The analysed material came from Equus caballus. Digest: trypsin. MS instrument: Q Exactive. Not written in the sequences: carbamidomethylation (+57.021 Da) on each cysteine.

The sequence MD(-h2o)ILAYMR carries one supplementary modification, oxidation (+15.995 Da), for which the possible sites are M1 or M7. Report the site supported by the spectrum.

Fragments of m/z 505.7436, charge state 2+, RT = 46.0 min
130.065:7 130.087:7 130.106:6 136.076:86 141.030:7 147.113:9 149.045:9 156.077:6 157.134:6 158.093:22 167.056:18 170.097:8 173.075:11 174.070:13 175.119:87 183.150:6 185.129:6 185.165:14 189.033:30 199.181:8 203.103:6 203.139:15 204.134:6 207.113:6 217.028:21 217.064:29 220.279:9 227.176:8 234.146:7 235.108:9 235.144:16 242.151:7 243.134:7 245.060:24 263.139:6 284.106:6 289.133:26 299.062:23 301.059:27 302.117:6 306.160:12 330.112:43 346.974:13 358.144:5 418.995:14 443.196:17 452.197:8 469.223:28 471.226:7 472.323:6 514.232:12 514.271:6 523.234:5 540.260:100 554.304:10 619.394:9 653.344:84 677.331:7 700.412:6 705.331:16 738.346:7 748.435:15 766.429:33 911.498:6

Site: M1. Peptide: M(ox)D(-h2o)ILAYMR. M1 accounts for y4 at 540.260, y5 at 653.344 and y6 at 766.429, which M7 cannot do.

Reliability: 90%
Peak annotations: imm. Y = 136.076 | internal LA-CO = 157.134 | y1-NH3 = 158.093 | y1 = 175.119 | internal LA = 185.129 | internal IL-CO = 199.181 | internal AY-CO = 207.113 | a2 = 217.064 | internal IL = 227.176 | internal AY = 235.108 | b2 = 245.060 | y2-NH3 = 289.133 | y2 = 306.160 | b3 = 358.144 | y3-NH3 = 452.197 | y3 = 469.223 | b4 = 471.226 | y4-NH3 = 523.234 | y4 = 540.260 | y5 = 653.344 | a6 = 677.331 | b6 = 705.331 | y6 = 766.429